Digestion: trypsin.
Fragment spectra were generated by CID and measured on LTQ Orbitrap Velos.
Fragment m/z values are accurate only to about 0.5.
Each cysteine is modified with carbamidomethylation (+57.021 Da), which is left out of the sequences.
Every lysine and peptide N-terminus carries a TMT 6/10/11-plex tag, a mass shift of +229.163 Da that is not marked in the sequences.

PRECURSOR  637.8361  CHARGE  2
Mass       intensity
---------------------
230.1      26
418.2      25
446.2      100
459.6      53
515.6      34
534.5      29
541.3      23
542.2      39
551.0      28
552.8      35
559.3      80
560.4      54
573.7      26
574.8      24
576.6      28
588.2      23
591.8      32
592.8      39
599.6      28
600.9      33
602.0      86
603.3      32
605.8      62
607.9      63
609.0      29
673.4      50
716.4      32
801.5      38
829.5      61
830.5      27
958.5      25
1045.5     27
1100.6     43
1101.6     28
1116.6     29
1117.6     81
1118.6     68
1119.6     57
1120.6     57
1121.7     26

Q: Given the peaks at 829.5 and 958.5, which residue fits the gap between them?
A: The peaks are 129.0 apart, matching glutamate (E) with residue mass 129.0.

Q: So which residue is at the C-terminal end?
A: That is arginine (R).

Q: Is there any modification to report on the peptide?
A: No modification to report.

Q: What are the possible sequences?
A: SELNQNNAR, 99%

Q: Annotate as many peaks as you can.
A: [(418.2, "a2"), (446.2, "b2"), (541.3, "b3-H2O"), (559.3, "b3"), (673.4, "b4"), (716.4, "y6"), (801.5, "b5"), (829.5, "y7"), (830.5, "y7 iso1"), (958.5, "y8"), (1100.6, "b8"), (1101.6, "b8 iso1")]